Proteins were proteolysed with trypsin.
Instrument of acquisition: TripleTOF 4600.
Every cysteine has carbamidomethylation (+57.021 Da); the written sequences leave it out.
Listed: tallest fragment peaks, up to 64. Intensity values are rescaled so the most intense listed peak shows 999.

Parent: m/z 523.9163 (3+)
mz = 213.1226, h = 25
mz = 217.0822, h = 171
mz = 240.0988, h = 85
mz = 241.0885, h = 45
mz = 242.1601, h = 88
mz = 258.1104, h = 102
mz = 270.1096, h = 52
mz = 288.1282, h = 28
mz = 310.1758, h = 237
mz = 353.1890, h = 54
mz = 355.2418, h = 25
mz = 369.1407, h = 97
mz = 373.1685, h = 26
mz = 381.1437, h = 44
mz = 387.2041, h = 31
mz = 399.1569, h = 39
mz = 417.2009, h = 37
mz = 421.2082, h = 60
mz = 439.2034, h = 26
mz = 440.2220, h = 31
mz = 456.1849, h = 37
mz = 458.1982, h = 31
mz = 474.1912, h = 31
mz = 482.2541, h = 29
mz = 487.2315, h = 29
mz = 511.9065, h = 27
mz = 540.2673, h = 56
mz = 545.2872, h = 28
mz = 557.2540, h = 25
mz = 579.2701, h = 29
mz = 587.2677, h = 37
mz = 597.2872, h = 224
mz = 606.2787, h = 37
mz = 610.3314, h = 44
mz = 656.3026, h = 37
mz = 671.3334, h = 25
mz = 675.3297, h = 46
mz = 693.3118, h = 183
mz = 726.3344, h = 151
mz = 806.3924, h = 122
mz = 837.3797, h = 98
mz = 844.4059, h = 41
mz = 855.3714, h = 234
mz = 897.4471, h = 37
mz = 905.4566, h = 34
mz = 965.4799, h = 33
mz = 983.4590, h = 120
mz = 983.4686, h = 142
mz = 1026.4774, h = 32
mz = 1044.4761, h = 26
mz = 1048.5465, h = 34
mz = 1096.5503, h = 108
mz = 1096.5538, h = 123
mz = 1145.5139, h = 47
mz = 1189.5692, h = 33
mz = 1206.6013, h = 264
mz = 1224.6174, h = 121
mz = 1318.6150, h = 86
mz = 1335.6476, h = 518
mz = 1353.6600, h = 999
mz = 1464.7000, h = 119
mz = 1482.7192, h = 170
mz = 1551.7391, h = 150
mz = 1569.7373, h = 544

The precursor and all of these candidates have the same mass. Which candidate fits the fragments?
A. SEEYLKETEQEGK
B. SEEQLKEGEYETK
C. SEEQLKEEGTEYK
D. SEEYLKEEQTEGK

Answer: C
Ion types: b and y; matched: 4 for A, 12 for B, 15 for C and 4 for D.

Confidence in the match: firm
Assignments: {"1353.66": "y11+", "1569.74": "precursor+", "1335.65": "y11-H2O+", "1206.60": "y10-H2O+", "310.18": "y2+", "855.37": "y7+", "597.29": "y5+", "217.08": "b2+", "1482.72": "y12+", "726.33": "y6+", "983.47": "y8+", "1096.55": "y9+", "1224.62": "y10+", "1464.70": "y12-H2O+", "258.11": "int. EQ", "240.10": "int. EQ-H2O", "421.21": "y3-H2O+", "540.27": "y4+", "844.41": "b7+", "587.27": "b5+", "474.19": "b4+", "487.23": "b8++", "579.27": "y5-H2O+", "557.25": "b10-H2O++"}